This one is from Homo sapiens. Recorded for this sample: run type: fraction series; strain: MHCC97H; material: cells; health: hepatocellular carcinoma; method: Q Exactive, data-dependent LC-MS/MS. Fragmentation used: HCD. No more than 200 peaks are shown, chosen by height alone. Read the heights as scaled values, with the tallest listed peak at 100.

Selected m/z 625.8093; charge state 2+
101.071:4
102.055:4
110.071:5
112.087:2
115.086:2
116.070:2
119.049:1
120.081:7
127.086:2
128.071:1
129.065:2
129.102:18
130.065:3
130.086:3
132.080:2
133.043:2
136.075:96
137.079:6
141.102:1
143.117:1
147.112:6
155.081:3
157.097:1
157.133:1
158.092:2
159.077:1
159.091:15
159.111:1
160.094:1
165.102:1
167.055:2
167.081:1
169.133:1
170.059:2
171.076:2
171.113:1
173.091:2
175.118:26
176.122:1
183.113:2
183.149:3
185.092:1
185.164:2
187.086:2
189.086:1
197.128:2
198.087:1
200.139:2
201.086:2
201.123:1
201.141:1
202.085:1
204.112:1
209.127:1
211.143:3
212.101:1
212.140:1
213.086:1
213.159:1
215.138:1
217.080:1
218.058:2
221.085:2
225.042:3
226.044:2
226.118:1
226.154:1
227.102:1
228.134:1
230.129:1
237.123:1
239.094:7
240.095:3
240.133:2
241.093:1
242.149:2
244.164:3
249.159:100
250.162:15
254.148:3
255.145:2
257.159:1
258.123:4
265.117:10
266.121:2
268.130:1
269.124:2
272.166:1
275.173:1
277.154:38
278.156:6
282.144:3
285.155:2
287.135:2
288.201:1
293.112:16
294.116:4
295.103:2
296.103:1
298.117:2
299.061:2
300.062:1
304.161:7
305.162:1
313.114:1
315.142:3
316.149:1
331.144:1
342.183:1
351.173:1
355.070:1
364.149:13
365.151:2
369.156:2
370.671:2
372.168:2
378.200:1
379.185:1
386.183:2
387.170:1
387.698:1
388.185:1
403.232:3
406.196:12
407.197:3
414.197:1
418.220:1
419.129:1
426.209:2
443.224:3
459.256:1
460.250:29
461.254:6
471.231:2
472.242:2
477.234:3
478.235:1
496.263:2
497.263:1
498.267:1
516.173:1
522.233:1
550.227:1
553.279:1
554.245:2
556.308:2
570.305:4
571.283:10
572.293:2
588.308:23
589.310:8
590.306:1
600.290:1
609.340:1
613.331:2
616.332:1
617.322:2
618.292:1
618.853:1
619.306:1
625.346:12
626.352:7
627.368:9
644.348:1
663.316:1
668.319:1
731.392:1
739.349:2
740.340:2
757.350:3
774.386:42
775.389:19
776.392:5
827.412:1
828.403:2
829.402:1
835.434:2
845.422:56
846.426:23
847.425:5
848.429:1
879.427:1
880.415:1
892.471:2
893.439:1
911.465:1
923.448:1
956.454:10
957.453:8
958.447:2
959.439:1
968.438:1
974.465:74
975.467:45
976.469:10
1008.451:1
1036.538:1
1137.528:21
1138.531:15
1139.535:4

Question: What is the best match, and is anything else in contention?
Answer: IYEAWQGVER
Est. probability: 0.99

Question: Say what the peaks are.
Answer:
ion	m/z
imm Q	101.071
imm E	102.055
imm R-NH3	112.087
int. GV-CO	129.102
imm Y	136.075
imm Y 13C	137.079
int. GV	157.097
y1-NH3	158.092
imm W	159.091
imm W 13C	160.094
int. EA-CO	173.091
y1	175.118
y1 13C	176.122
int. EA	201.086
int. AW-CO	230.129
a2	249.159
a2 13C	250.162
int. AW	258.123
int. YE-CO	265.117
int. YE-CO 13C	266.121
b2	277.154
b2 13C	278.156
int. QGV	285.155
y2-NH3	287.135
int. YE	293.112
int. YE 13C	294.116
y2	304.161
y2 13C	305.162
int. WQ	315.142
int. YEA	364.149
int. YEA 13C	365.151
int. WQG	372.168
a3	378.200
y6-NH3 2+	379.185
int. AWQ	386.183
y6 2+	387.698
b3-H2O	388.185
y3	403.232
b3	406.196
b3 13C	407.197
int. QGVE	414.197
y4-NH3	443.224
y4	460.250
y4 13C	461.254
int. WQGV	471.231
b4	477.234
b4 13C	478.235
int. YEAW	550.227
y5-NH3	571.283
y5	588.308
y5 13C	589.310
b5	663.316
y6	774.386
y6 13C	775.389
y6 13C2	776.392
y7-H2O	827.412
y7-NH3	828.403
y7-NH3 13C	829.402
y7	845.422
y7 13C	846.426
y7 13C2	847.425
y7 13C3	848.429
y8-H2O	956.454
y8-H2O 13C	957.453
y8	974.465
y8 13C	975.467
y8 13C2	976.469
y9	1137.528
y9 13C	1138.531
y9 13C2	1139.535

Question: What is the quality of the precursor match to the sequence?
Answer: -4.1 ppm, based on a calculated m/z of 625.8118.